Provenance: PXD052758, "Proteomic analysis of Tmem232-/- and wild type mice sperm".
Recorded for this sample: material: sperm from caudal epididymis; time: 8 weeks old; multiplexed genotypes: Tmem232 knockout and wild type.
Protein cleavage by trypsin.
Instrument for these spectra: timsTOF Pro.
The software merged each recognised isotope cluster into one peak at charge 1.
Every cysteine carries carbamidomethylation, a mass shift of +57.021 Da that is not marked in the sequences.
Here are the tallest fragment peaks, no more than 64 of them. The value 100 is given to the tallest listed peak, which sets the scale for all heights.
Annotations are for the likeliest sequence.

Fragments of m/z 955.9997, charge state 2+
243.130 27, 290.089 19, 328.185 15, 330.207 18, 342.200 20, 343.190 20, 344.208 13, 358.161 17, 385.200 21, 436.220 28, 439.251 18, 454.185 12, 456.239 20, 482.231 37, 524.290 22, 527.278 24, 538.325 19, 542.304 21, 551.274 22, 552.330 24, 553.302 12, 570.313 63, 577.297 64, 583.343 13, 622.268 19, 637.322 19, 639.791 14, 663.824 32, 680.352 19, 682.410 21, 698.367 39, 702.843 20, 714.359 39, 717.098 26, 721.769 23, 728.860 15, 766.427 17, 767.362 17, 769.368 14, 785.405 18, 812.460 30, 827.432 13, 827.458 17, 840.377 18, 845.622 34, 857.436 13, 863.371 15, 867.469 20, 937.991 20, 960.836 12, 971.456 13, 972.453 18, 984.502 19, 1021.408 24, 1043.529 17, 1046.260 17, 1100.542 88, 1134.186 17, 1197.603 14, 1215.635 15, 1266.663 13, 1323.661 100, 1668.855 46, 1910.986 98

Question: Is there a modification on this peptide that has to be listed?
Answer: Negative.

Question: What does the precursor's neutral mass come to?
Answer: A neutral mass of 1909.985 Da follows from (m/z − 1.00728) × 2.

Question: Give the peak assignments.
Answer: 1323.661 y12-H2O; 1910.986 prec; 1100.542 y10; 577.297 y5; 570.313 b5; 1668.855 y15; 698.367 b6; 714.359 y6; 243.130 b2; 342.200 b3; 456.239 y8-NH3²⁺; 680.352 b6-H2O; 785.405 y14²⁺; 1043.529 y9; 328.185 internal-VLD; 728.860 y13²⁺; 827.432 y7

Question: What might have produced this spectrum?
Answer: LEVLDQIGDTLHEMLGK
Posterior probability: 0.99